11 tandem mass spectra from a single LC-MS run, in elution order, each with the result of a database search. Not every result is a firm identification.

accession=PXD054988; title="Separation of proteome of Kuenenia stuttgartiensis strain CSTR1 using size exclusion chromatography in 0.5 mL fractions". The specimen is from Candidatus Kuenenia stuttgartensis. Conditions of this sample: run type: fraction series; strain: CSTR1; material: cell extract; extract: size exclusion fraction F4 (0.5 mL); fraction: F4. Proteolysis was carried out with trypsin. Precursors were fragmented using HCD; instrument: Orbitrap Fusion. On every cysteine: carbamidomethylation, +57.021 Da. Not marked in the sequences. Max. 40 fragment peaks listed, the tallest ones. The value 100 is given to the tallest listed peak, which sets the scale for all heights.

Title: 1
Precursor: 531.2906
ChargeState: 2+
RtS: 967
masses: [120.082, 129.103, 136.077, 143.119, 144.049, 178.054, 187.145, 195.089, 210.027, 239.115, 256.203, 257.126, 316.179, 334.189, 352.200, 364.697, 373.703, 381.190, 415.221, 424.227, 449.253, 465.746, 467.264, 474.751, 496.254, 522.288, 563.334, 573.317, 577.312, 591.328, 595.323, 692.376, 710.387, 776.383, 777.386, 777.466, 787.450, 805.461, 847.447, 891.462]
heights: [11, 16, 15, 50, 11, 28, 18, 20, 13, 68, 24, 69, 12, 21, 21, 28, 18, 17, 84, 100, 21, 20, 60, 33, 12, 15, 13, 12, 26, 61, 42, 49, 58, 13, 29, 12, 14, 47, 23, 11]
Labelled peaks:
- y(2), 257.126
- y(4), 467.264
- y(7), 710.387
- y(8), 847.447
- y(8)++, 424.227
- y(9)++, 474.751
- b(3), 352.200
- b(5), 496.254
- b(6), 595.323
- b(7), 692.376
- b(8), 805.461
- y(2)-H2O, 239.115
- y(4)-H2O, 449.253
- y(8)-H2O++, 415.221
- y(9)-H2O++, 465.746
- b(3)-H2O, 334.189
- b(6)-H2O, 577.312
- b(8)-H2O, 787.450
- a(2), 187.145
- a(8), 777.466
- parent-H2O++, 522.288
- int. HG, 195.089
- int. HGSV, 381.190
Peptide: ITHGSVPLHT
Probability: 0.99
Runners-up: -

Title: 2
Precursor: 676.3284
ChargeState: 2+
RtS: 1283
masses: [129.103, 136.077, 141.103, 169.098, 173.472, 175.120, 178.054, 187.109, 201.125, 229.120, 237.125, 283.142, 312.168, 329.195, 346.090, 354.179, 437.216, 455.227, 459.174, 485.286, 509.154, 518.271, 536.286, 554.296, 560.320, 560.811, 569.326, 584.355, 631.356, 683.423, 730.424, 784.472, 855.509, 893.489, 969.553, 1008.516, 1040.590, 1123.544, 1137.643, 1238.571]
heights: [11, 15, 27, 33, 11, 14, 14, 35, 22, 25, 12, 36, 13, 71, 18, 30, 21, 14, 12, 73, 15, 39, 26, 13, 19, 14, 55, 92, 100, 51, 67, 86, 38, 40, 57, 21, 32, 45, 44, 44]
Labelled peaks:
- y(1), 175.120
- y(4), 518.271
- y(5), 631.356
- y(6), 730.424
- y(7), 893.489
- y(8), 1008.516
- y(9), 1123.544
- y(10), 1238.571
- b(2), 229.120
- b(4), 459.174
- a(2), 201.125
- int. DDD, 346.090
- int. DDDY, 509.154
- immonium Y, 136.077
Peptide: IDDDYVLNQTR
Probability: 0.99
Runners-up: -

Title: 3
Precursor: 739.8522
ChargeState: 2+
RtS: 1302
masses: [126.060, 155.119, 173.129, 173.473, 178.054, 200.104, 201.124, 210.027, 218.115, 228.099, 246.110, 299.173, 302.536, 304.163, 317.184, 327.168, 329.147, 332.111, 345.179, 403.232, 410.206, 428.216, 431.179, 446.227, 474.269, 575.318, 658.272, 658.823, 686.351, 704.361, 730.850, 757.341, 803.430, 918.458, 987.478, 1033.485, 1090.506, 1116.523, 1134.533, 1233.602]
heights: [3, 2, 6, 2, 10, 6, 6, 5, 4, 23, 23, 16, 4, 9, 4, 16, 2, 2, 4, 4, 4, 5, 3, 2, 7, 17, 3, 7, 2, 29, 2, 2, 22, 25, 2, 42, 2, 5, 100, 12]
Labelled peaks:
- y(2), 304.163
- y(3), 403.232
- y(4), 474.269
- y(5), 575.318
- y(6), 704.361
- y(7), 803.430
- y(8), 918.458
- y(9), 1033.485
- y(10), 1134.533
- y(11), 1233.602
- b(3), 246.110
- b(4), 345.179
- b(5), 446.227
- y(6)-H2O, 686.351
- y(10)-H2O, 1116.523
- y(12)-H2O++, 658.823
- b(3)-H2O, 228.099
- b(4)-H2O, 327.168
- b(5)-H2O, 428.216
- b(7)-H2O, 658.272
- b(8)-H2O, 757.341
- a(3), 218.115
- a(4), 317.184
- parent-H2O++, 730.850
- int. TV-CO, 173.129
- int. TV, 201.124
- int. TDD, 332.111
- int. VTDD, 431.179
Peptide: SGTVTDDVETAVRE
Probability: 0.99
Runners-up: -

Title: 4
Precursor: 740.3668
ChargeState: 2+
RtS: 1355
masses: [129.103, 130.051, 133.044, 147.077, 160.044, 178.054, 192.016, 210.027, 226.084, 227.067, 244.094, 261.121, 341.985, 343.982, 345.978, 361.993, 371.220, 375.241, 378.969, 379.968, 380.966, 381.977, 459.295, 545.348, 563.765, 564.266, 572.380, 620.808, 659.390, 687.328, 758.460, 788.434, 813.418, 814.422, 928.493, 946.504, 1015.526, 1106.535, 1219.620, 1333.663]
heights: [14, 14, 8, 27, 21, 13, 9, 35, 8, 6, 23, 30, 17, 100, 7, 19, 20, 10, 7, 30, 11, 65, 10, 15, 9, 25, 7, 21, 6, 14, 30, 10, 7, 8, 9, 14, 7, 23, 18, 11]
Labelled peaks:
- y(1), 147.077
- y(2), 261.121
- b(3), 375.241
- b(5), 545.348
- b(6), 659.390
- b(7), 788.434
- b(9), 946.504
- b(10), 1106.535
- b(11), 1219.620
- b(12), 1333.663
- y(1)-NH3, 130.051
- y(2)-NH3, 244.094
- b(9)-H2O, 928.493
- immonium C(cam), 133.044
Peptide: KFVGLNEGTCLNQ
Probability: 0.99
Runners-up: -

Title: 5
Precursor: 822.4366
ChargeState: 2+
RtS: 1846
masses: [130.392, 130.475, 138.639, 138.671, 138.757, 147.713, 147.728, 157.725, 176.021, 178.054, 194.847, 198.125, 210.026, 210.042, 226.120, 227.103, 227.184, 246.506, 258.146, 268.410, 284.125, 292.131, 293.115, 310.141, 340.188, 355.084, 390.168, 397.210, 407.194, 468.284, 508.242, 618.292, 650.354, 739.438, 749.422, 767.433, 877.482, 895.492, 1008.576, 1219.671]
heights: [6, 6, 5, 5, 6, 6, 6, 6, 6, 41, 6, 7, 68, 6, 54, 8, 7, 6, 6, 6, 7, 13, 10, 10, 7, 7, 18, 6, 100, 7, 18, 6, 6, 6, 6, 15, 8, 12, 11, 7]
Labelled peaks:
- y(2), 310.141
- y(3), 407.194
- y(4), 508.242
- b(8), 767.433
- b(10), 895.492
- b(11), 1008.576
- y(2)-H2O, 292.131
- y(2)-NH3, 293.115
- y(3)-NH3, 390.168
- y(5)-H2O, 618.292
- b(8)-H2O, 749.422
- b(10)-H2O, 877.482
- b(13)-H2O, 1219.671
- a(8), 739.438
- int. PQ-CO, 198.125
- int. PQ, 226.120
- int. PE, 227.103
- int. GPE, 284.125
- int. PEL, 340.188
- int. GPEL, 397.210
Peptide: VGPELTGIGAIQTPQY
Probability: 0.90
Runners-up: -

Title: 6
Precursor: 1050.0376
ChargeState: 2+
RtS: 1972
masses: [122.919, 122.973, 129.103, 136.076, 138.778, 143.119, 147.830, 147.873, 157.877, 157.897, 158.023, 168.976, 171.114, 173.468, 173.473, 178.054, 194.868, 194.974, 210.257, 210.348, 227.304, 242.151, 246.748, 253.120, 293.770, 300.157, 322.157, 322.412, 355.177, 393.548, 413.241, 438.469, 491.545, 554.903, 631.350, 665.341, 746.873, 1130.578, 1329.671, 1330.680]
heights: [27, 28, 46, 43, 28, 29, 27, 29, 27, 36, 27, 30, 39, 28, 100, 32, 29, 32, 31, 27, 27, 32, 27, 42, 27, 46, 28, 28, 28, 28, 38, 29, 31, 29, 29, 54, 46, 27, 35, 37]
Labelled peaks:
- y(2), 253.120
- b(2), 171.114
- b(3), 300.157
- b(4), 413.241
- b(10), 1130.578
- b(12), 1329.671
- b(12)++, 665.341
- b(13)++, 746.873
- a(2), 143.119
- int. ALG, 242.151
- immonium Y, 136.076
- b(12) iso1, 1330.680
Peptide: AVELKPDFTEAQYALGIAY
Probability: 0.90
Runners-up: -

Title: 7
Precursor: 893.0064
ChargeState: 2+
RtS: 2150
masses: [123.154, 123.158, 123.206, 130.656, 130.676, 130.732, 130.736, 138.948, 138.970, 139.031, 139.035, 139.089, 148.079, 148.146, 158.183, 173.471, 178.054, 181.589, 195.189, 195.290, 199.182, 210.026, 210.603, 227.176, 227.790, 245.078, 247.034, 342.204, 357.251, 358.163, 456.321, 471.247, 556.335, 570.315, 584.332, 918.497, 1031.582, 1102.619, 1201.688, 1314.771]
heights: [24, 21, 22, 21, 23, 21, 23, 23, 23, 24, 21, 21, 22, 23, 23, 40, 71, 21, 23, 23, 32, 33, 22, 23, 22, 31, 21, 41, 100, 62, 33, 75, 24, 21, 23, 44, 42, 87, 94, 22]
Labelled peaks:
- y(3), 357.251
- y(4), 456.321
- y(8), 918.497
- y(9), 1031.582
- y(10), 1102.619
- y(11), 1201.688
- y(12), 1314.771
- b(2), 227.176
- b(3), 342.204
- b(4), 471.247
- b(5), 584.332
- a(2), 199.182
- a(5), 556.335
- int. DE, 245.078
- int. LDE, 358.163
Peptide: ILDEIVALDAFEVPIK
Probability: 0.99
Runners-up: -

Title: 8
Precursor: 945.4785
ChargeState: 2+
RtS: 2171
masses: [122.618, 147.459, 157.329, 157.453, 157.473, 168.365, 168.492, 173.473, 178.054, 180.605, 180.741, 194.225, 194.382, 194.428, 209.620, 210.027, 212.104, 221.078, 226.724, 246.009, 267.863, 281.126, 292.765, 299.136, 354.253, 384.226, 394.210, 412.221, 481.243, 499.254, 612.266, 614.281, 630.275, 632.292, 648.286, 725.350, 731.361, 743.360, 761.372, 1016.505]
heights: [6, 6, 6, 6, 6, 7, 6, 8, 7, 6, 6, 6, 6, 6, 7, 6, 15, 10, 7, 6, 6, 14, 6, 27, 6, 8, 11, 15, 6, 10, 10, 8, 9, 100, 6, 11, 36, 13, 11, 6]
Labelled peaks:
- y(2), 221.078
- y(6), 632.292
- y(7), 731.361
- y(9), 1016.505
- b(7), 648.286
- b(8), 761.372
- y(6)-H2O, 614.281
- b(7)-H2O, 630.275
- b(8)-H2O, 743.360
- int. PN, 212.104
- int. PNS-H2O, 281.126
- int. PNS, 299.136
- int. PNSL, 412.221
- int. PNSLS, 499.254
Peptide: ISSTDGSLIWVVPNSLSD
Probability: 0.90
Runners-up: -

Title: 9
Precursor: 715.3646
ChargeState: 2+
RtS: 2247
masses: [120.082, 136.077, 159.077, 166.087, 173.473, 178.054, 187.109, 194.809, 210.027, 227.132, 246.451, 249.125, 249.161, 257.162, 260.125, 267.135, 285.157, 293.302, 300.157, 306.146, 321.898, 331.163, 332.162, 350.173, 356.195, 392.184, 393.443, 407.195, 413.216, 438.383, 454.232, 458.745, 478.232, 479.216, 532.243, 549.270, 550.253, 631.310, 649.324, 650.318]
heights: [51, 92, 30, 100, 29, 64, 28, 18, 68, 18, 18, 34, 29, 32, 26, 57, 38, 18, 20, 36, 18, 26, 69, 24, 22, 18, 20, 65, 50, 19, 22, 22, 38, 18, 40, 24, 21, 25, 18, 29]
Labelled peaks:
- y(1), 166.087
- y(2), 267.135
- b(2), 187.109
- b(3), 350.173
- b(6), 649.324
- y(2)-H2O, 249.125
- y(3)-H2O, 306.146
- y(4)-H2O, 407.195
- y(5)-H2O, 478.232
- y(6)-H2O, 549.270
- y(7)-H2O, 650.318
- b(3)-H2O, 332.162
- b(6)-H2O, 631.310
- int. TG, 159.077
- int. TGT, 260.125
- int. LDA, 300.157
- int. ATGT, 331.163
- int. YLD, 392.184
- int. SYLD, 479.216
- immonium F, 120.082
- immonium Y, 136.077
Peptide: VSYLDALTAATGTF
Probability: 0.85
Runners-up: -

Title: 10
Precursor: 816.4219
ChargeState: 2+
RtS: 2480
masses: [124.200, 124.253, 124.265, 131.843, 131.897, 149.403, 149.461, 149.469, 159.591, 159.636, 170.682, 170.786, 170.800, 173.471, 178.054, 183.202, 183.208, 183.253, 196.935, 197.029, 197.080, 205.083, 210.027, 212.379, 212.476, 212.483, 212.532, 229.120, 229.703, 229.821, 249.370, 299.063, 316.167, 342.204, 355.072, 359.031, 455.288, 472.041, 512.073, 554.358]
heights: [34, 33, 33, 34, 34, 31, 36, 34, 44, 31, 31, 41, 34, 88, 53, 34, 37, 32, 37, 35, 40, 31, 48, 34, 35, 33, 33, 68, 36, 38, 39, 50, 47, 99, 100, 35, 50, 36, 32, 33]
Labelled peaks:
- y(2), 205.083
- b(2), 229.120
- b(3), 342.204
- b(4), 455.288
- b(5), 554.358
Peptide: DILLVADCVPFALAD
Probability: 0.60
Runners-up: -

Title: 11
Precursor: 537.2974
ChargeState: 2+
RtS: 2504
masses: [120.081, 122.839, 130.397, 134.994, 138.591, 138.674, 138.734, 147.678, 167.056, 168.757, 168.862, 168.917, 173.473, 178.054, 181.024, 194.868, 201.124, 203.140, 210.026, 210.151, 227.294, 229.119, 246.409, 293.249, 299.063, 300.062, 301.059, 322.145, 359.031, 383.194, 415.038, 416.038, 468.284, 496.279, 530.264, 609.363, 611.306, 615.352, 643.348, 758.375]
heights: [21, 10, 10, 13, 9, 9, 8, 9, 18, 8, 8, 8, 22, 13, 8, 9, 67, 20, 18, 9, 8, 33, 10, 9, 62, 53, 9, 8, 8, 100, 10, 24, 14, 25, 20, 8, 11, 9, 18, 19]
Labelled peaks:
- y(2), 203.140
- b(2), 229.119
- b(6), 643.348
- b(7), 758.375
- a(2), 201.124
- a(6), 615.352
- int. PLGD, 383.194
- int. PLGDI, 496.279
- int. PLGDIL, 609.363
- immonium F, 120.081
Peptide: DIFPLGDILA
Probability: 0.65
Runners-up: -